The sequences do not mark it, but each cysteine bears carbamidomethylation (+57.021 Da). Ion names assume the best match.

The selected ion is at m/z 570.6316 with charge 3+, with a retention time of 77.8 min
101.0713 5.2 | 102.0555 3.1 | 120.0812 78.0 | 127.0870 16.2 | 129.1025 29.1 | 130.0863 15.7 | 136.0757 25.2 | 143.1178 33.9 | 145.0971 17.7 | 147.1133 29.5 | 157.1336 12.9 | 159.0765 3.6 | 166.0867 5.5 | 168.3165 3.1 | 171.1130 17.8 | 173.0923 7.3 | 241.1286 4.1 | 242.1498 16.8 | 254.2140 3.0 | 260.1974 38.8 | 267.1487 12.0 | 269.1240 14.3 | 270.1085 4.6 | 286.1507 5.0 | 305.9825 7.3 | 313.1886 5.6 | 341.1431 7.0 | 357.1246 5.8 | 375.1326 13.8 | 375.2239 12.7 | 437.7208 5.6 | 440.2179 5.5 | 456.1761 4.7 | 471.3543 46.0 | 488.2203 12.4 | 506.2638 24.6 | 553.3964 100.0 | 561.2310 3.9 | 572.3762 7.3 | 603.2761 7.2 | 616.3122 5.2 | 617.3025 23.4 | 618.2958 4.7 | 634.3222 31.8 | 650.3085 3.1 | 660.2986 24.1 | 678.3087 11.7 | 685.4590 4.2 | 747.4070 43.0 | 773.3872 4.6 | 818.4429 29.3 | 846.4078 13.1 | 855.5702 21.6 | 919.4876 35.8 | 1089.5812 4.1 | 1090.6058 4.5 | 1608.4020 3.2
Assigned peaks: imm(Q) at 101.0713 | imm(E) at 102.0555 | y1-H2O at 129.1025 | y1-NH3 at 130.0863 | imm(Y) at 136.0757 | a2 at 143.1178 | internal TA-CO at 145.0971 | y1 at 147.1133 | internal GT at 159.0765 | b2 at 171.1130 | internal TA at 173.0923 | internal IQ at 242.1498 | y2 at 260.1974 | internal AIQ at 313.1886 | internal QMD at 375.1326 | y3 at 375.2239 | b5-H2O at 440.2179 | internal IQMD at 488.2203 | y4 at 506.2638 | b6-H2O at 603.2761 | y5-H2O at 616.3122 | y5 at 634.3222 | b7-H2O at 660.2986 | b7 at 678.3087 | y6 at 747.4070 | b8-H2O at 773.3872 | y7 at 818.4429 | y8 at 919.4876
Call: VAGTEYGITAIQMDIK (99%)
Mods: none; Chemical formula: C75H124N18O25S; Explained intensity: 54%; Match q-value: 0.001; Protein's organism: Clostridioides difficile; Measured neutral mass: 1708.873 Da; Stretches of unproven order: V1-A2, G3-G7

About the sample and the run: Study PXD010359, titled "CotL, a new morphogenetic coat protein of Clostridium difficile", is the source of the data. The sample comes from Clostridioides difficile 630. Recorded for this sample: strain: 630; material: spores; extract: total spore proteins, urea 8 M. Protease: trypsin. Spectra from Q Exactive HF, fragmentation method HCD.